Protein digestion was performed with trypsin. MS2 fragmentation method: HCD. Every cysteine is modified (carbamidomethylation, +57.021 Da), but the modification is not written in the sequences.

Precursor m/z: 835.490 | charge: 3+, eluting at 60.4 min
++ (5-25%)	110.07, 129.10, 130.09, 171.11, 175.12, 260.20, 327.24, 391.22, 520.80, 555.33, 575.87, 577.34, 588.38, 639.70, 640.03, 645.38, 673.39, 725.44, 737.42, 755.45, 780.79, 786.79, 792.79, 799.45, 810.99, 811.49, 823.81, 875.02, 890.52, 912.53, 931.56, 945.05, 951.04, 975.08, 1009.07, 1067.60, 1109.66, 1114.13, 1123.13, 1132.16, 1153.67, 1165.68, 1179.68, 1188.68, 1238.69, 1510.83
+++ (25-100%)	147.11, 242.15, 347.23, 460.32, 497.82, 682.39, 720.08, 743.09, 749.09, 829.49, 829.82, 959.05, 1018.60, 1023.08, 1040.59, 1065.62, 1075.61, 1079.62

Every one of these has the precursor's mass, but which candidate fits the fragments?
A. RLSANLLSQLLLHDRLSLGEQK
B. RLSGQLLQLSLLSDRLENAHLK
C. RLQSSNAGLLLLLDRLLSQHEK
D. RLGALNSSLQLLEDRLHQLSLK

D, i.e. RLGALNSSLQLLEDRLHQLSLK. The b and y ion matches total 2 for A, 4 for B, 7 for C and 23 for D.

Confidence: very strong
Marked peaks:
110.07	Imm-H
129.10	y1-H2O
130.09	y1-NH3
147.11	y1
171.11	int(LG)
242.15	int(LQ)
260.20	y2
347.23	y3
391.22	b8-H2O(2+)
460.32	y4
497.82	y8(2+)
520.80	b10(2+)
555.33	y9(2+)
577.34	b11(2+)
588.38	y5
725.44	y6
799.45	b8
829.49	precursor-H2O(3+)
829.82	precursor-NH3(3+)
890.52	b16(2+)
912.53	b9
959.05	b17(2+)
1023.08	b18(2+)
1040.59	b10
1079.62	b19(2+)
1109.66	y9
1114.13	b20-H2O(2+)
1123.13	b20(2+)
1153.67	b11
1165.68	y21-H2O(2+)
1179.68	b21(2+)
1238.69	y10
1510.83	b14